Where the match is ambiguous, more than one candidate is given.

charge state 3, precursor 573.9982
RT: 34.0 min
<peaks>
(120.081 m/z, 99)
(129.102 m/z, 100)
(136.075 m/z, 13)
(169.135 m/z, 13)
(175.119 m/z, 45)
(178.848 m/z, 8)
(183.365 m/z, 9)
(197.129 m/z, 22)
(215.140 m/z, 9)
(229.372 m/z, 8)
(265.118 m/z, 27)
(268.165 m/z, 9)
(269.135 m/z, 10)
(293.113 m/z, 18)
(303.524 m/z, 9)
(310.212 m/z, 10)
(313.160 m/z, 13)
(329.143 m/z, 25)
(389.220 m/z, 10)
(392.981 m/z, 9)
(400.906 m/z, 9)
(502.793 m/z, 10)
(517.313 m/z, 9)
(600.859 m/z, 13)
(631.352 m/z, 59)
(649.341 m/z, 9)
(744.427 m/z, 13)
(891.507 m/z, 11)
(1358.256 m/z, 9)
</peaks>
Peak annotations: {"120.081": "F immonium", "136.075": "Y immonium", "169.135": "internal-PV-CO", "175.119": "y(1)", "197.129": "internal-PV", "265.118": "a(2)", "293.113": "b(2)", "310.212": "internal-PVL", "389.220": "y(3)", "502.793": "y(8)++", "517.313": "y(4)", "600.859": "y(10)++", "631.352": "y(5)", "744.427": "y(6)", "891.507": "y(7)"}
Interpretation: EYVKPVLFINKVDR (99%)
Mods: none; Mass error: +0.5 ppm; Cleavages seen: 9 of 13; Measured neutral mass: 1718.973 Da; Order taken from the database: E1-Y2, V3-K4, P5-V6, V12-D13

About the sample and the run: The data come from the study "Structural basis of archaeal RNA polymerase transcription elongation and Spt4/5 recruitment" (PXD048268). In terms of species, the sample is from Pyrococcus furiosus. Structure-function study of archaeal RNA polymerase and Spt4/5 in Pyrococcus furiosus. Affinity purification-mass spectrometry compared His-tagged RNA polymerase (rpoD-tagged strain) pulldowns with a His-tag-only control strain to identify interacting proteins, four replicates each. His-tag pulldown on MagneHis beads from lysed cells, acetone precipitation, SDS-PAGE with 23 gel slices, in-gel trypsin digestion, C18 nanoLC, Q Exactive HF DDA Top30; Mascot-merged results per lane. The protein sample was treated with trypsin for digestion. Acquisition was done on Q Exactive HF.